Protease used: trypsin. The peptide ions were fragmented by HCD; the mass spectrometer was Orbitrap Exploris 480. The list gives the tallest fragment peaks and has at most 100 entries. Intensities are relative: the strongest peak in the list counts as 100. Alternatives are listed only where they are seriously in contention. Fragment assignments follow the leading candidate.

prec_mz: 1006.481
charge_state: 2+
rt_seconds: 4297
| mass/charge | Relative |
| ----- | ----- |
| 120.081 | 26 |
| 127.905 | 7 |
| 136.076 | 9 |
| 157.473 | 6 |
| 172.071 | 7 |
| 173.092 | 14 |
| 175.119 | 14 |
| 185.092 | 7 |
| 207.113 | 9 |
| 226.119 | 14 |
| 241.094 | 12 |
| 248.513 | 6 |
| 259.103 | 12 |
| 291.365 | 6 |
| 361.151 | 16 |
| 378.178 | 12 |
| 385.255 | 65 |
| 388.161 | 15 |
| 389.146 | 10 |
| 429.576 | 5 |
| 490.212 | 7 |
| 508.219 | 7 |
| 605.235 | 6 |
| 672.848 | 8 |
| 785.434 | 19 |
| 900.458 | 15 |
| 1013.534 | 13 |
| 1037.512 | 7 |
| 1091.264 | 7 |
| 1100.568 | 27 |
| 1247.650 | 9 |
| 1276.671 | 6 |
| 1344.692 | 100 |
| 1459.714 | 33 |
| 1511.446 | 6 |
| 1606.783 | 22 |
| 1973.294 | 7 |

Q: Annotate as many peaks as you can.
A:
mz,ion
120.081,Imm-F
172.071,b2
175.119,y1
241.094,b3-H2O
259.103,b3
385.255,y3
388.161,b4-H2O
389.146,b4-NH3
672.848,y11²⁺
785.434,y6
900.458,y7
1013.534,y8
1100.568,y9
1247.650,y10
1344.692,y11
1459.714,y12
1606.783,y13

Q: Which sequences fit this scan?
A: GNSFFDPFSLDVWDPLR - 0.99

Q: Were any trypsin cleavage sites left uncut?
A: The peptide contains none.

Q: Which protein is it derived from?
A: (rape) hypothetical protein (BnaA04g28570D, A0A078IQJ7, Brassica napus), residues 14 to 30.

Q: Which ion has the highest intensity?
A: The peak at m/z 1344.692 comes from y11, that is, the last 11 residues (PFSLDVWDPLR), charge 1+.